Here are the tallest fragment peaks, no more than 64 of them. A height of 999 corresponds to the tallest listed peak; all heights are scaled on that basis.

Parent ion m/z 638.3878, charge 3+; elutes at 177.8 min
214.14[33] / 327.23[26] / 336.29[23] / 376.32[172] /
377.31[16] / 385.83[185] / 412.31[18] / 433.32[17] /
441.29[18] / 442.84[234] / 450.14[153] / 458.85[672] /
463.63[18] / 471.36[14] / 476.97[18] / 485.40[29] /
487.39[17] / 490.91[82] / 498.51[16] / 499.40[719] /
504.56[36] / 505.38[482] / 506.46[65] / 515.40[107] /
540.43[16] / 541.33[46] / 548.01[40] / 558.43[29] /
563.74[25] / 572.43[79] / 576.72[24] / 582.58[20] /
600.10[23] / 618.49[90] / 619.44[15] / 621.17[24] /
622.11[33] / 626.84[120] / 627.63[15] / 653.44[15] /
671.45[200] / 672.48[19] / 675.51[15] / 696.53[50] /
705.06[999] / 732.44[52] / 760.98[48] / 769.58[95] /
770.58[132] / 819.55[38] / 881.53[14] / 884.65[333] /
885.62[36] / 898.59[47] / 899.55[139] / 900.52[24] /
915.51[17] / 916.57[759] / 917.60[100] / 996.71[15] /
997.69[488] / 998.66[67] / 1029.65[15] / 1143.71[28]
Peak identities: {"y1": 376.32, "y1 isotope": 377.31, "b6++": 385.83, "b7++": 442.84, "y6++": 458.85, "b3": 471.36, "b8++": 499.40, "y2": 505.38, "y7++": 515.40, "b9++": 548.01, "b4": 558.43, "y8++": 572.43, "b10-H2O++": 582.58, "y3": 618.49, "y3 isotope": 619.44, "y9++": 622.11, "b5": 671.45, "b5 isotope": 672.48, "b12++": 705.06, "y4": 732.44, "b13++ or y12-H2O++": 769.58, "b6": 770.58, "y5": 819.55, "b7": 884.65, "b7 isotope": 885.62, "y6-H2O": 898.59, "y6-NH3": 899.55, "y6-NH3 isotope": 900.52, "y6": 916.57, "y6 isotope": 917.60, "b8": 997.69, "b8 isotope": 998.66, "y7": 1029.65, "y8": 1143.71}
Suggested sequence: [+229.1629]-GALSIVNLPSNLEK[+229.1629]
Reliability: firm
Formula: C80[13C]8H151N19[15N]2O25
Calculated monoisotopic mass: 1912.1399 Da
Intensity explained: 86%
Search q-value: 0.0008
Protein: ATP-binding cassette sub-family E member 1 (ABCE1, P61221)
Protein positions: 68-81
Observed mass: 1912.142 Da
Order not fixed by the main ion series: G1-L3

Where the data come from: Organism: Homo sapiens. Conditions of this sample: run type: fraction series; strain: Jurkat; material: cells; health: T-cell acute lymphoblastic leukemia cell line; time: 4 hours; tmt channels: vehicle (DMSO) x3, ALV1 1 µM, ALV2 1 µM; fraction: 24. The peptides result from digestion with trypsin. Instrument and fragmentation method: Orbitrap Fusion Lumos, CID. Fragment m/z values are accurate only to about 0.5.